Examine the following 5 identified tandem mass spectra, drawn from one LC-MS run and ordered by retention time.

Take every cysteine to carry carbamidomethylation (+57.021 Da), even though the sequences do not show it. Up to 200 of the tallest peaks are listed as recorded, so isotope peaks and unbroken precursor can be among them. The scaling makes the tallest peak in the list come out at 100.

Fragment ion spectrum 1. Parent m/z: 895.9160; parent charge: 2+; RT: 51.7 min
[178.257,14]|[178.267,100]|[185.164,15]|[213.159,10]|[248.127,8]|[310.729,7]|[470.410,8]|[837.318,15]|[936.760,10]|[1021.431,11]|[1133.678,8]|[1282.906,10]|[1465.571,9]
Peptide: VLLGEEEALEDDSESR
Probability: 0.90
Close rivals: nothing close
Chemical formula: C73H119N19O33; Bond coverage: 4 of 15
Fragment matches: y7 at 837.318 | y9 at 1021.431 | y13 at 1465.571 | b2 at 213.159 | a2 at 185.164

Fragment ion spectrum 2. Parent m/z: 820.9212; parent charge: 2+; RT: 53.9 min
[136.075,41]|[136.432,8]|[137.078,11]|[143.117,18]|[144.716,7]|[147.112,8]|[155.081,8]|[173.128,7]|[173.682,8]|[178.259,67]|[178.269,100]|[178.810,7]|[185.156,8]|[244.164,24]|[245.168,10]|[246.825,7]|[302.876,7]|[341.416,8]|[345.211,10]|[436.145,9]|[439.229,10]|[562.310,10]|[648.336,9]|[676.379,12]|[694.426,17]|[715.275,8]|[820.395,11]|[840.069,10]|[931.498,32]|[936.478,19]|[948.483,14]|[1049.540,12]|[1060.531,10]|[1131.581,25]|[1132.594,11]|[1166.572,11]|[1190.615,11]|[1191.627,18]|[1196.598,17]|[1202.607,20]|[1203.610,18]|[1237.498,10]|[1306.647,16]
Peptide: AGGPGVAAEPGTPFSIGR
Probability: 0.90
Close rivals: nothing close
Chemical formula: C72H113N21O23; Bond coverage: 5 of 17
Fragment matches: y6 at 676.379 | y9 at 931.498 | y10 at 1060.531 | y11 at 1131.581 | y12 at 1202.607 | b6 at 439.229 | y11 isotope at 1132.594 | y12 isotope at 1203.610

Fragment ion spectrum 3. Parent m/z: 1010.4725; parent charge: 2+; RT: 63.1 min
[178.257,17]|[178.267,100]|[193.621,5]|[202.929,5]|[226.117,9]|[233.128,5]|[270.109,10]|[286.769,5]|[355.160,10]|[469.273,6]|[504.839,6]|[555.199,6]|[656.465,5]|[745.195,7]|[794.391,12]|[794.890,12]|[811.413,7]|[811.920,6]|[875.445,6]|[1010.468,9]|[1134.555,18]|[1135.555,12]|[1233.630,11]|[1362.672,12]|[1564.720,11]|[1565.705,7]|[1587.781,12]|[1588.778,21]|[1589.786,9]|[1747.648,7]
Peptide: GDPYPQEVSATVQNVMER
Probability: 0.90
Close rivals: nothing close
Chemical formula: C85H134N24O31S; Bond coverage: 6 of 17
Fragment matches: y7 at 875.445 | y10 at 1134.555 | y11 at 1233.630 | y12 at 1362.672 | y14 at 1587.781 | y14++ at 794.391 | b3 at 270.109 | internal PQE at 355.160 | y14++ isotope at 794.890 | y10 isotope at 1135.555 | y14 isotope at 1588.778 | y14 2nd isotope at 1589.786

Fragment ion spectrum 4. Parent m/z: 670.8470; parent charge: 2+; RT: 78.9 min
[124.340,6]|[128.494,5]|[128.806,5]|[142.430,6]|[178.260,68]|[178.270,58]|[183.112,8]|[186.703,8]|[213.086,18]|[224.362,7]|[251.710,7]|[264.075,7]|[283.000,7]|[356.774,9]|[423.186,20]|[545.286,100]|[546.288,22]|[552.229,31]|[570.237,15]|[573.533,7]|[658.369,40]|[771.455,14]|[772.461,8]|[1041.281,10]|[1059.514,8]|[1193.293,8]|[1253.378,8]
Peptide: [-17.0265]-QVETELLPCLR
Probability: 0.90
Close rivals: nothing close
Chemical formula: C58H97N15O19S; Bond coverage: 3 of 10
Fragment matches: y4 at 545.286 | y5 at 658.369 | y6 at 771.455 | b5 at 570.237 | b4-H2O at 423.186 | b5-H2O at 552.229 | a2 at 183.112 | y4 isotope at 546.288 | y6 isotope at 772.461

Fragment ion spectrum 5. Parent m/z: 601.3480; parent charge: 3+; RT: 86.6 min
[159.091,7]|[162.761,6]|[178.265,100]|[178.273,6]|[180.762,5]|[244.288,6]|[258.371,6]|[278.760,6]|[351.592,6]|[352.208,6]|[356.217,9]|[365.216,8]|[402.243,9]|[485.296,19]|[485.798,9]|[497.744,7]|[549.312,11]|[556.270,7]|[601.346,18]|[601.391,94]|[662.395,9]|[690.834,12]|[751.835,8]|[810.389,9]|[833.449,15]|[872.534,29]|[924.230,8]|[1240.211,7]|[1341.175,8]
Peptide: GSGPLGPGPLPPLLFLNR
Probability: 0.90
Close rivals: nothing close
Chemical formula: C85H136N22O21; Bond coverage: 5 of 17
Fragment matches: y3 at 402.243 | y4 at 549.312 | y5 at 662.395 | y7 at 872.534 | y8++ at 485.296 | b10 at 833.449 | precursor+++ at 601.346 | internal PLGP at 365.216 | y8++ isotope at 485.798

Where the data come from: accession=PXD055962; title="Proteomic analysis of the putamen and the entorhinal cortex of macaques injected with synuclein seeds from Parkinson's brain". The sample: organism: Papio (baboon). Cleaved with trypsin. Instrument: Orbitrap Fusion Lumos, HCD.